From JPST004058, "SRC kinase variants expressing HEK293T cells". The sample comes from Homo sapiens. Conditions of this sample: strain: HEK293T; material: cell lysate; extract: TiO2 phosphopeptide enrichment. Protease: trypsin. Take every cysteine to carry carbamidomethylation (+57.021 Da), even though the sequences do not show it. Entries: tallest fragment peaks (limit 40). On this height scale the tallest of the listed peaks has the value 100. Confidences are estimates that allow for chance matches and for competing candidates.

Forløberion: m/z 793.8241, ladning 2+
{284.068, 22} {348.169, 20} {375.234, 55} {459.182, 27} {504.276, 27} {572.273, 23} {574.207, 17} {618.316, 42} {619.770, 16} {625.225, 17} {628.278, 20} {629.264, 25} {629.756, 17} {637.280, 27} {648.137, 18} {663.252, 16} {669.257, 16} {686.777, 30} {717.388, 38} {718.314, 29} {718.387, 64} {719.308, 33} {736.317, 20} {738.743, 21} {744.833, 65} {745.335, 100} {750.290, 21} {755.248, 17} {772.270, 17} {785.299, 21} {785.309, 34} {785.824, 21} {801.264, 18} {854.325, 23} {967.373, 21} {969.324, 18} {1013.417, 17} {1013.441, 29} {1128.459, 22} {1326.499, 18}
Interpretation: SQDQDS[Phospho]EVNELSR
Probability: 0.99
Calculated mass: 1585.6257 Da
Matched intensity: 49%
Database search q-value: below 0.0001
Protein: Zinc finger CCCH domain-containing protein 18 (ZC3H18, Q86VM9)
Taxon: Homo sapiens
Observed mass: 1585.634 Da
Order taken from the database: Q2-Q4, S6-E7, L11-R13
Assigned peaks: y(3) at 375.234, y(4) at 504.276, y(5) at 618.316, y(6) at 717.388, y(8) at 1013.441, y(9) at 1128.459, y(12)^2 at 750.290, b(4) at 459.182, b(5) at 574.207, b(8) at 969.324, y(11)-H3PO4^2 at 637.280, b(7)-H3PO4 at 772.270, precursor-H3PO4^2 at 744.833, precursor-NH3^2 at 785.309, precursor-H3PO4^2+i at 745.335